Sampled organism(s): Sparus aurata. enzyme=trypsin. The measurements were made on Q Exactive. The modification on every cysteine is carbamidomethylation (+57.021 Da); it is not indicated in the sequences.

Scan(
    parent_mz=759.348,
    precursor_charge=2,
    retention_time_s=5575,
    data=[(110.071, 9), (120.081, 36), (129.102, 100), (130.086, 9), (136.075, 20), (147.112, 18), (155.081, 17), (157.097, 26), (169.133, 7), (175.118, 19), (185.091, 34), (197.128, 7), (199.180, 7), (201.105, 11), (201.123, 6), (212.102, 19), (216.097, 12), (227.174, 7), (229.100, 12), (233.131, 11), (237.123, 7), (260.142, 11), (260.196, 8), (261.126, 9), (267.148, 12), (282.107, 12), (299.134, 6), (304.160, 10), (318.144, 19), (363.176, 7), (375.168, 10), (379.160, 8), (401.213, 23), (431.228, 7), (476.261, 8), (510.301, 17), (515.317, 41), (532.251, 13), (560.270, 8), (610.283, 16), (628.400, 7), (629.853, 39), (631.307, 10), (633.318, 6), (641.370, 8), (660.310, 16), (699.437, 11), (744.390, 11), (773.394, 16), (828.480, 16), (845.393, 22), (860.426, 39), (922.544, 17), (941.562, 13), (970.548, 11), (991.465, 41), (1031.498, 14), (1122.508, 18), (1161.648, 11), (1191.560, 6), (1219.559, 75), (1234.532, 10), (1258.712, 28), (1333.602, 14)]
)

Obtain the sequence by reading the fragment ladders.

With m/z 759.348 and charge 2+, the precursor has a neutral mass of 1516.681 Da.

Here is the y series, read from the C-terminus and starting from water plus a proton (19.018):
y1 175.118: +156.100 = R
y2 304.160: +129.042 = E
y3 401.213: +97.053 = P
y4 532.251: +131.038 = M
y5 660.310: +128.059 = Q
y6 773.394: +113.084 = L/I
y7 860.426: +87.032 = S
y8 991.465: +131.039 = M
y9 1122.508: +131.043 = M
y10 1219.559: +97.051 = P
y11 1333.602: +114.043 = N
Gap from the last y ion to MH+: 184.09 = a gap, perhaps P + S

b ions: N-terminus first, starting mass one proton (1.007):
b2 185.091: +184.084 = a gap, perhaps P + S
b3 299.134: +114.043 = N

Reading, N- to C-terminus: <184.084>NPMMSLQMPER (unresolved stretches are given as masses). L is written for L/I.

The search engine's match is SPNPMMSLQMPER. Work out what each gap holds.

184.084: SP, 184.085 by calculation
Peptide mass: 1516.684 Da (calculated).

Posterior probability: 99%
Interpreted peaks:
| m/z | ion |
|---|---|
| 157.097 | a2 |
| 175.118 | y1 |
| 185.091 | b2 |
| 282.107 | b3-17 |
| 299.134 | b3 |
| 304.160 | y2 |
| 379.160 | b4-17 |
| 401.213 | y3 |
| 532.251 | y4 |
| 610.283 | y10^2 |
| 660.310 | y5 |
| 773.394 | y6 |
| 860.426 | y7 |
| 991.465 | y8 |
| 1122.508 | y9 |
| 1219.559 | y10 |
| 1333.602 | y11 |